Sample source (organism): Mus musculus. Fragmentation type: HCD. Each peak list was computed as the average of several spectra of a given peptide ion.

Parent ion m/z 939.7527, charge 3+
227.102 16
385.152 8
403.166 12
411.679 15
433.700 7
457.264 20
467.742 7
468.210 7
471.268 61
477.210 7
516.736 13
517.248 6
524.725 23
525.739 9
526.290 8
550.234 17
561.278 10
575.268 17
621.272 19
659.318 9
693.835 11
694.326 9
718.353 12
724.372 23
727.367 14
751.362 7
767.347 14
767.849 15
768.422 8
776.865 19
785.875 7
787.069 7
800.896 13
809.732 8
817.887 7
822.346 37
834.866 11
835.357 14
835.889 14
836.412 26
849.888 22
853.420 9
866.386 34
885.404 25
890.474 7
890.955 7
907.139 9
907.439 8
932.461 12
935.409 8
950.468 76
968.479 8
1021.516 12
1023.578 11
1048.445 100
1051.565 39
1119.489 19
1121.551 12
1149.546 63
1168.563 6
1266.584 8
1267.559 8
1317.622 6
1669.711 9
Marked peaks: 471.268 -> y5 | 822.346 -> y8 | 411.679 -> y8++ | 1048.445 -> y10 | 524.725 -> y10++ | 1119.489 -> y11 | 834.866 -> y16++ | 751.362 -> b5 | 866.386 -> b6 | 433.700 -> b6++ | 477.210 -> b7++ | 525.739 -> b8++ | 1149.546 -> b9 | 575.268 -> b9++ | 1317.622 -> b11 | 659.318 -> b11++ | 849.888 -> b14++ | 885.404 -> b15++ | 724.372 -> y8-H3PO4 | 403.166 -> y8-NH3++ | 853.420 -> y9-H3PO4 | 950.468 -> y10-H3PO4 | 1021.516 -> y11-H3PO4 | 1168.563 -> y12-H3PO4 | 785.875 -> y16-H3PO4++ | 457.264 -> b3-H3PO4 | 768.422 -> b6-H3PO4 | 935.409 -> b7-H2O | 468.210 -> b7-H2O++ | 516.736 -> b8-H2O++ | 1051.565 -> b9-H3PO4 | 526.290 -> b9-H3PO4++ | 693.835 -> b12-H2O++ | 694.326 -> b12-NH3++ | 727.367 -> b13-H3PO4++ | 767.347 -> b13-H2O++ | 767.849 -> b13-NH3++ | 800.896 -> b14-H3PO4++ | 836.412 -> b15-H3PO4++ | 1121.551 -> a9 | 227.102 -> internal PE | 550.234 -> internal PASM(+15.99)F | 621.272 -> internal PASM(+15.99)FA | 835.357 -> y16++ M+1
Interpretation: (+144.10)-SRS(+79.97)PVDSPVPASM(+15.99)FAPEPSS(+79.97)PGAAR
Confidence in the match: medium, 70%
Lower-ranked matches: (+144.10)-S(+79.97)RSPVDSPVPASM(+15.99)FAPEPSS(+79.97)PGAAR [very low, 25%]
Protein's organism: Mus musculus